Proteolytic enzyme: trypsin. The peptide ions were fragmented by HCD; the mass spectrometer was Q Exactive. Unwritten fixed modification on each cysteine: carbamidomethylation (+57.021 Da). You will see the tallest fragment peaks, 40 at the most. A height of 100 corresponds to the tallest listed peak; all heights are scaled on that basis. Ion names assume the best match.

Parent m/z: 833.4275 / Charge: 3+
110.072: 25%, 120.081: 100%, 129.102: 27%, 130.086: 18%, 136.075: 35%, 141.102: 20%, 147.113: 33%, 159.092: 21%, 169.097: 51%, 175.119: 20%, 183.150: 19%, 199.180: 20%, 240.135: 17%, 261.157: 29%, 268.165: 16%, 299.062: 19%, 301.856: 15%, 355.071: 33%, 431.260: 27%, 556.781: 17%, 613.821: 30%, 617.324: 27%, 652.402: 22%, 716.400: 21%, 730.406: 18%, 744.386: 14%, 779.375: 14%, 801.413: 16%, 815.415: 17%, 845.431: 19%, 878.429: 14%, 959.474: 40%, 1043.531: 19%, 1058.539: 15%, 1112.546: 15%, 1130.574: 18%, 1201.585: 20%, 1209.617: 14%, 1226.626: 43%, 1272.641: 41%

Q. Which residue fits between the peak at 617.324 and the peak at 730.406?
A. That is a gap of 113.082, so it matches leucine or isoleucine (L/I) (residue mass 113.084).

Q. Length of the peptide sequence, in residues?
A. Peptide length = 25 residues.

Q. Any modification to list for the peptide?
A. Nope.

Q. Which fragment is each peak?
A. 110.072 imm(H), 120.081 imm(F), 129.102 y1-H2O, 130.086 y1-NH3, 141.102 AP-CO internal, 147.113 y1, 169.097 AP internal, 240.135 AAP internal, 261.157 y2, 268.165 PAV internal, 431.260 y4, 556.781 b11-H2O++, 613.821 y12++, 617.324 y6, 730.406 y7, 744.386 b7, 815.415 b8, 845.431 y8, 959.474 y9, 1043.531 b10, 1058.539 y10, 1112.546 b11-H2O, 1130.574 b11, 1201.585 b12, 1209.617 y12-NH3, 1226.626 y12, 1272.641 b13

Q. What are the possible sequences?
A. FGFAIAHALDSAAPAVNDLADGLNK - 0.99

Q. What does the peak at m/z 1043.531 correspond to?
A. Ion: b10. m/z: 1043.531. Corresponds to the first 10 residues (FGFAIAHALD), charge 1+.